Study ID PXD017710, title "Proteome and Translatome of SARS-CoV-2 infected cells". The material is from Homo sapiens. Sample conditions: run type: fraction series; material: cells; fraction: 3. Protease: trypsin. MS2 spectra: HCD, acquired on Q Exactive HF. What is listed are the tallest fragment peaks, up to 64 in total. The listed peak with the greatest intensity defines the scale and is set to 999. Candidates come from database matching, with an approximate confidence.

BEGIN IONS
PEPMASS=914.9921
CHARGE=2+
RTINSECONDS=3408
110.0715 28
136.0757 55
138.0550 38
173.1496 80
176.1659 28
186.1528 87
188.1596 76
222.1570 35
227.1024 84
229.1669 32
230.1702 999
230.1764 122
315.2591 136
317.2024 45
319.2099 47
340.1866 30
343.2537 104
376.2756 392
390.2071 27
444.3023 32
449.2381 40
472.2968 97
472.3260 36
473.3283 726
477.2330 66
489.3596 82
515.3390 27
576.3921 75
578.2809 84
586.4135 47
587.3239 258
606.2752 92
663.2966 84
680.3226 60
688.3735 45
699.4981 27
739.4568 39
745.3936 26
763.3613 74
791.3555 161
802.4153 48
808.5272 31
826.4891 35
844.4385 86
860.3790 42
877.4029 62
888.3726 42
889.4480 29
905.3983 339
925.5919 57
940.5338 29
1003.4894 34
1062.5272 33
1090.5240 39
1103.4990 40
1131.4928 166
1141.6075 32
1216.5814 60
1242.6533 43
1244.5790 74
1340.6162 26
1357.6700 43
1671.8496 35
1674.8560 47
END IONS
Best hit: [TMT6plex]-IEDTGGSGGSYSIK[TMT6plex], 0.99
Mods: a TMT 6/10/11-plex tag on the N-terminus and a TMT 6/10/11-plex tag on K14
Calculated monoisotopic mass: 1827.9620 Da
Mass error: +4.2 ppm
Intensity explained: 45%
Bonds covered: 12 of 13
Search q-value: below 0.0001
Protein: Beclin-1 (BECN1, Q14457)
Observed mass: 1827.970 Da
Order not shown by the fragments: none
Ion assignments: 136.0757 is imm Y, 230.1702 is whole tag, 315.2591 is a1, 343.2537 is b1, 376.2756 is y1, 444.3023 is a2, 472.2968 is b2, 489.3596 is y2, 576.3921 is y3, 587.3239 is b3, 688.3735 is b4, 739.4568 is y4, 745.3936 is b5, 802.4153 is b6, 826.4891 is y5, 889.4480 is b7, 940.5338 is y7, 1003.4894 is b9, 1062.5272 is a10, 1090.5240 is b10, 1141.6075 is y10, 1242.6533 is y11, 1340.6162 is b12, 1357.6700 is y12